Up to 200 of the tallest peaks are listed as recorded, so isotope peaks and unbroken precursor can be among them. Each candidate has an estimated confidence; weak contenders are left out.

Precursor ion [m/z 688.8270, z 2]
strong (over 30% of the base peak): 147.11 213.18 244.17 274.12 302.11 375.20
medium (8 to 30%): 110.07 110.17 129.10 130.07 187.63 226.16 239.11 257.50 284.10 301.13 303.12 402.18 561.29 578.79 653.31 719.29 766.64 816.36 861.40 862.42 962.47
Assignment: DWLTHYWMPK
Match probability: 99%
Calculated mass: 1375.6383 Da
Intensity explained: 75%
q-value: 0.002
Measured neutral mass: 1375.639 Da
Residues whose order the peaks leave open: D1-W2
What each peak is: 110.07 (immonium H), 129.10 (y1-H2O), 147.11 (y1), 226.16 (y2-H2O), 239.11 (int. TH), 244.17 (y2), 274.12 (a2), 284.10 (b2-H2O), 301.13 (int. HY), 302.11 (b2), 303.12 (b2 M+1), 375.20 (y3), 402.18 (int. THY), 561.29 (y4), 653.31 (b5), 816.36 (b6), 861.40 (y6), 962.47 (y7)

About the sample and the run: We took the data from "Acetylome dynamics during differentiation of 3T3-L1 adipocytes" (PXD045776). The sample derives from Mus musculus. Urea lysis, reduction, alkylation, trypsin digestion; acetyl-lysine peptide immunoaffinity enrichment (PTMScan kit); label-free nano-LC (C18, 170 min gradient) on Q Exactive HF, positive mode, data-dependent top 10 acquisition. Experimental condition: strain: 3T3-L1; material: differentiating adipocyte cells; extract: acetyl-lysine peptide immunoaffinity enrichment. Protein cleavage by trypsin. Acquired on Q Exactive HF.